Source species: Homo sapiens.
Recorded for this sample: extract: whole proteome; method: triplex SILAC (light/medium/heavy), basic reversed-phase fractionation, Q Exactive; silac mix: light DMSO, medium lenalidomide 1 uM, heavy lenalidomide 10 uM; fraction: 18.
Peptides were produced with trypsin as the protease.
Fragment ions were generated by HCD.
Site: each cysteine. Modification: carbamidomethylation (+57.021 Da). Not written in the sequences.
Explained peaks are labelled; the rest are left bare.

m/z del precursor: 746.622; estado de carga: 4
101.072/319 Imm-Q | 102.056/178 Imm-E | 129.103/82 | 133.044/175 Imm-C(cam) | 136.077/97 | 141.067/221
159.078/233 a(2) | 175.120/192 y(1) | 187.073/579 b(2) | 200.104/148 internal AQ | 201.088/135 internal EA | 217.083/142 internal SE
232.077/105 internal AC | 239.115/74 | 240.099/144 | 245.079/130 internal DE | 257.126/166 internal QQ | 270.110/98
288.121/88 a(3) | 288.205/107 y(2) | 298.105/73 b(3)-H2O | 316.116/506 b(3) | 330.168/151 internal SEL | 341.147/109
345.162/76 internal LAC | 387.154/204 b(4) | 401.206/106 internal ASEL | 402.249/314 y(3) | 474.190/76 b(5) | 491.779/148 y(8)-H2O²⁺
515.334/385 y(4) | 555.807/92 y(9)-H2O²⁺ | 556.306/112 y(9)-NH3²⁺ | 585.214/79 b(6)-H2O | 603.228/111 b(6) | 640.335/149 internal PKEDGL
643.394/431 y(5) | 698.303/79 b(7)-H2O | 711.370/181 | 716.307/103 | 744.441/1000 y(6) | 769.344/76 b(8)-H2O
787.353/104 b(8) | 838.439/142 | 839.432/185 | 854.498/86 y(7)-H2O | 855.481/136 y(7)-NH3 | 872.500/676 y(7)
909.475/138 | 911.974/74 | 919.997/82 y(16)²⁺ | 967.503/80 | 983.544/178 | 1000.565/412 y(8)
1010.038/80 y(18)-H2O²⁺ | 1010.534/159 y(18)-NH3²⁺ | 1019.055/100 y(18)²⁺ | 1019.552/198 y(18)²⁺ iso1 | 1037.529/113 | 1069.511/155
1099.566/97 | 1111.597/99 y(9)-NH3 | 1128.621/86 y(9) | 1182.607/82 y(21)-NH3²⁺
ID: ADEASELACPTPKEDGLAQQQTQLNLR, probability 99%
Formula: C123H203N37O47S
Calculated monoisotopic mass: 2982.4353 Da
Bonds covered: 17 of 26
Protein's organism: Homo sapiens